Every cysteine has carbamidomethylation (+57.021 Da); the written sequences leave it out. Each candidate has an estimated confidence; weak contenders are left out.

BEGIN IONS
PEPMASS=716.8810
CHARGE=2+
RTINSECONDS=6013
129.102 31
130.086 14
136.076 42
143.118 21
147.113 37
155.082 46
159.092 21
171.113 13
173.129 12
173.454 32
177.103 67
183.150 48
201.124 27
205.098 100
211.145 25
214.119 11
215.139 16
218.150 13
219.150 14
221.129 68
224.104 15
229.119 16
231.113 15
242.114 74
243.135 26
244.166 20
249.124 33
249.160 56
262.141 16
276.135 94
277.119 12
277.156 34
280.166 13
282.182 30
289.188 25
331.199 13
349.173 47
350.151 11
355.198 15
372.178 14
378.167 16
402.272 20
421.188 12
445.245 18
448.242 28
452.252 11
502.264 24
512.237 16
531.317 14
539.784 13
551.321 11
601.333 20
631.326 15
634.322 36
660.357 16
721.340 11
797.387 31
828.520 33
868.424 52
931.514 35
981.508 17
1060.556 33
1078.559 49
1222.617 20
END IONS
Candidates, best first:
- IPGSPIAYWVSDK (confidence 99%)
PTMs: none | Molecular formula: C68H101N15O19 | Calculated mass: 1431.7398 Da | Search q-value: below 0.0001 | From protein: site-specific DNA-methyltransferase (adenine-specific) (HMPREF0397_1331, D5RDP6) | Location: 635-647 | Taxon: Fusobacterium nucleatum | Neutral mass: 1431.747 Da
Fragment ions:
242.114	PGS internal
868.424	y7+
1078.559	y9+
183.150	a2+
349.173	y3+
136.076	Y immonium
147.113	y1+
634.322	y5+
1060.556	y9-H2O+
797.387	y6+
129.102	y1-H2O+
282.182	PIA internal
448.242	y4+
211.145	b2+
159.092	W immonium
1222.617	y11+
445.245	PIAY internal
981.508	y8+
262.141	y2+
355.198	b4+
224.104	PGS-H2O internal
631.326	PIAYW internal
130.086	y1-NH3+
539.784	y9++
421.188	AYW internal
452.252	b5+
Probably co-isolated: GFAVEGTLEEIAAK, charge 2, m/z 717.88; its peaks: b2+ 205.098, y2+ 218.150, b3+ 276.135, y3+ 289.188, y4+ 402.272, y5+ 531.317, y6+ 660.357, y9+ 931.514

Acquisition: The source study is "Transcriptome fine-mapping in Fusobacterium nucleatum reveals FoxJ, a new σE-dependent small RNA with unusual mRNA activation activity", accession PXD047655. Sample organism: Fusobacterium nucleatum subsp. nucleatum ATCC 23726. Recorded for this sample: strain: ATCC 23726; material: cells; genome: NZ_CP028109.1. The protein sample was treated with trypsin for digestion. Spectra were acquired by HCD fragmentation; the instrument was Orbitrap Fusion.